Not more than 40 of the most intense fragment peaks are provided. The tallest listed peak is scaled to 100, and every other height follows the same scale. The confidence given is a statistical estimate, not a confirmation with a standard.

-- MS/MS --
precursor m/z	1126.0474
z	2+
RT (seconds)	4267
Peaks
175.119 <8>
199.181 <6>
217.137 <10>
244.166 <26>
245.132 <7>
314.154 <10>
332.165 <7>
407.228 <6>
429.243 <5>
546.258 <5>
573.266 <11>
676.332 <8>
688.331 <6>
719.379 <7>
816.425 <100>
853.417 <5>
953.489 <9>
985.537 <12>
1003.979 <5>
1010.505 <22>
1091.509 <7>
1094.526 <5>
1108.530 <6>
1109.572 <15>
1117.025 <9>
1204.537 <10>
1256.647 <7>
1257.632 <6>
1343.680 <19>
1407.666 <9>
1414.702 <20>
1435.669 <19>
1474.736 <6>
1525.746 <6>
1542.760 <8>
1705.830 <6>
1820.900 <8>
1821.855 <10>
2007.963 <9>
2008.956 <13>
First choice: IMSVDYQASFVGHPPGSAYPK (very strong, 99%)
Mods: none
Elemental formula: C103H151N25O30S
Backbone bonds with an ion: 14 of 20
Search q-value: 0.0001
Protein: Guanine nucleotide exchange protein SMCR8 (SMCR8, Q8TEV9)
Annotation:
- y2, 244.166
- y3, 407.228
- y7, 719.379
- y8, 816.425
- y9, 953.489
- y10, 1010.505
- y11, 1109.572
- y12, 1256.647
- y13, 1343.680
- y14, 1414.702
- y15, 1542.760
- y16, 1705.830
- y16 2+, 853.417
- y19 2+, 1003.979
- b2, 245.132
- b3, 332.165
- b5, 546.258
- b13, 1435.669
- b19, 2007.963
- y15-NH3, 1525.746
- b3-H2O, 314.154
- a2, 217.137
- a13, 1407.666
- precursor-H2O 2+, 1117.025
- PPGSAY internal, 573.266
- b19 M+1, 2008.956

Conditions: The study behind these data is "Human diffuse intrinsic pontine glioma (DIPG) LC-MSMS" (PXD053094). Origin (species): Homo sapiens. Conditions of this sample: material: anti-Flag immunoprecipitate from whole-cell lysate; extract: Flag affinity pull-down, SDS-PAGE gel bands. The proteins underwent trypsin digestion. Which instrument and fragmentation? Q Exactive HF and HCD.